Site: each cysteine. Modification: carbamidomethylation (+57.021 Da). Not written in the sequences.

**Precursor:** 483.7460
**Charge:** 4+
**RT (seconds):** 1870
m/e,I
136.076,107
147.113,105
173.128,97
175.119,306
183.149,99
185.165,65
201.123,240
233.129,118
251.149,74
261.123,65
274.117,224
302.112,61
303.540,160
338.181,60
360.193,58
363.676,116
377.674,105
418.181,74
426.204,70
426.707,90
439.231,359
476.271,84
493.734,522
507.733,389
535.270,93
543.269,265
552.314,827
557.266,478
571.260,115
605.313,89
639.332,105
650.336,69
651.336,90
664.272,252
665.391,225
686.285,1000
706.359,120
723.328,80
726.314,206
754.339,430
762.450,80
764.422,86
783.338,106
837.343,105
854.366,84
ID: NMRSQHPYVLTEDTLK
Match probability: 0.99
Chemical formula: C83H134N24O27S | Monoisotopic mass: 1930.9571 Da | Intensity explained: 28% | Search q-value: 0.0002 | Species: Homo sapiens | Measured neutral mass: 1930.955 Da | Residues the ladder does not order: N1-Q5, D13-L15
Fragment annotation:
b_9^2+	557.266
b_6	754.339
b_8^2+	507.733
y_11^3+	439.231
y_6	706.359
imm. Y	136.076
b_6^2+	377.674
y_1	147.113
y_5	605.313
y_4	476.271
b_7^2+	426.204
internal PYV	360.193
Apparently also in the isolation window: RQNGDDPLLTYR, 3+, precursor 483.25. Ions: y_1 175.119, y_2 338.181, y_4 552.314, b_5 571.260, b_6 686.285, y_6 762.450, b_7 783.338

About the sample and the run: Species sampled: Homo sapiens. Sample details: material: aortic valve leaflet; extract: 4 M guanidine hydrochloride extract (core matrisome), deglycosylated. The enzyme used for digestion was trypsin. Data were collected with HCD fragmentation on Q Exactive HF.